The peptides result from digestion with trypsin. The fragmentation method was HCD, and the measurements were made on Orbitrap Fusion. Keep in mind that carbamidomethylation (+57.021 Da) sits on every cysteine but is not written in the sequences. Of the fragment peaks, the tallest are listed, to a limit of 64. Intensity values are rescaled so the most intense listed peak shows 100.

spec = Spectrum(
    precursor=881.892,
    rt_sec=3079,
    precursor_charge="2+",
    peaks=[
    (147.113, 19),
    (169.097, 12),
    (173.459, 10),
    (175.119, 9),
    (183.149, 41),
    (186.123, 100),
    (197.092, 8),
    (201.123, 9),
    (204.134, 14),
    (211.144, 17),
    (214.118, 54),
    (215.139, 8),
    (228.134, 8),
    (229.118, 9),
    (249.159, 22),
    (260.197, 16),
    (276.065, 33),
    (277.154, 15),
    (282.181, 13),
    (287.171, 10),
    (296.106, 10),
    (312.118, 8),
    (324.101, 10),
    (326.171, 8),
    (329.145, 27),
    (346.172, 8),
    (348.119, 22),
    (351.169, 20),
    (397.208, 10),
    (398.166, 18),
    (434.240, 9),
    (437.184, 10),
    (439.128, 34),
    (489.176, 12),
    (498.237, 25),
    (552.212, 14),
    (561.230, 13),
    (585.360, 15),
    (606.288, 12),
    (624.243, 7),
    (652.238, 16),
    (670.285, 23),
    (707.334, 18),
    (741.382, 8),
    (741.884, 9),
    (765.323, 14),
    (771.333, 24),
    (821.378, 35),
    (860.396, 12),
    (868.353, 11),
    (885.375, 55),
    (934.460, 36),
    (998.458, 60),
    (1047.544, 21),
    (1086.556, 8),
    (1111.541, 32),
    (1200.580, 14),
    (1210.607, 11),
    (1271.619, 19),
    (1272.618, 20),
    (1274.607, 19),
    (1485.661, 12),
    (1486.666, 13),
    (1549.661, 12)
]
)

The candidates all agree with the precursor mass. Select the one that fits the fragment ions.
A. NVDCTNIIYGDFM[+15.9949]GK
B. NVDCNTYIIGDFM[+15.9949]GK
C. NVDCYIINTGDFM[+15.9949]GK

Option C.

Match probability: 99%
Peaks accounted for:
mz,ion
147.113,y1
186.123,a2
197.092,b2-17
204.134,y2
214.118,b2
228.134,internal IN
249.159,internal YI-28
276.065,internal DC
277.154,internal YI
287.171,y3-64
296.106,internal CY-28
312.118,b3-17
324.101,internal CY
329.145,b3
351.169,y3
434.240,y4-64
437.184,internal CYI
439.128,internal DCY
489.176,b4
498.237,y4
552.212,internal DCYI
606.288,y6-64
624.243,a5
652.238,b5
670.285,y6
707.334,y7-64
765.323,b6
771.333,y7
821.378,y8-64
860.396,b7-18
868.353,y8-17
885.375,y8
934.460,y9-64
998.458,y9
1047.544,y10-64
1111.541,y10
1210.607,y11-64
1274.607,y11
1485.661,y13-64
1486.666,y13-64 isotope
1549.661,y13